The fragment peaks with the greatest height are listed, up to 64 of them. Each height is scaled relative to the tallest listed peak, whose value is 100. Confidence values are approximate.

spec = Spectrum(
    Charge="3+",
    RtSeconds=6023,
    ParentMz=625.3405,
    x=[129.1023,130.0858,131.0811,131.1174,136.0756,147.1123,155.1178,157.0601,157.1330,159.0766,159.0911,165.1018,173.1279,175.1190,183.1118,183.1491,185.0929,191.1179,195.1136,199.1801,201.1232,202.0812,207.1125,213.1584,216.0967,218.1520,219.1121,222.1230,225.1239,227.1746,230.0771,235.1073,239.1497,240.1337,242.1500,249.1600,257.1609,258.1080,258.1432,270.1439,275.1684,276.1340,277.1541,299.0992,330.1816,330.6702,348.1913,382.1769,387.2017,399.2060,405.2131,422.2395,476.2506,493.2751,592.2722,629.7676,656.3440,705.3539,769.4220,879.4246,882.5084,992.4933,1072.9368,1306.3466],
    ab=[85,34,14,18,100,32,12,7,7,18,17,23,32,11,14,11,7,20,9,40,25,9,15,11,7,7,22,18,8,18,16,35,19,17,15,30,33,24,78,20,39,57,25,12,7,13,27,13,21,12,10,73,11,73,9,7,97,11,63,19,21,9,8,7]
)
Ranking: {"FKDNSLSSLLLYAFQK": "99%"}
Calculated mass: 1872.9985 Da
Error: +0.6 ppm
Backbone bonds with an ion: 10 of 15
Order taken from the database: F1-S5
Fragment matches: 147.1123 -> y1, 275.1684 -> y2, 422.2395 -> y3, 493.2751 -> y4, 656.3440 -> y5, 769.4220 -> y6, 882.5084 -> y7, 592.2722 -> b5, 705.3539 -> b6, 879.4246 -> b8, 992.4933 -> b9, 129.1023 -> y1-H2O, 130.0858 -> y1-NH3, 257.1609 -> y2-H2O, 258.1432 -> y2-NH3, 405.2131 -> y3-NH3, 476.2506 -> y4-NH3, 173.1279 -> SL-CO internal, 183.1118 -> SL-H2O internal, 191.1179 -> AF-CO internal, 199.1801 -> LL-CO internal, 201.1232 -> SL internal, 202.0812 -> NS internal, 207.1125 -> YA-CO internal, 219.1121 -> AF internal, 227.1746 -> LL internal, 230.0771 -> DN internal, 235.1073 -> YA internal, 249.1600 -> LY-CO internal, 276.1340 -> FQ internal, 277.1541 -> LY internal, 348.1913 -> LYA internal, 382.1769 -> YAF internal, 136.0756 -> immonium Y

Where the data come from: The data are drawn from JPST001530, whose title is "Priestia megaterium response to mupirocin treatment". The biological source of the sample is Priestia megaterium NBRC 15308 = ATCC 14581. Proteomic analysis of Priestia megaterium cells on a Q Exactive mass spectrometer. Sample details: strain: NBRC 15308 (ATCC 14581). Proteins were subjected to digestion with trypsin. Analysis was carried out on Q Exactive.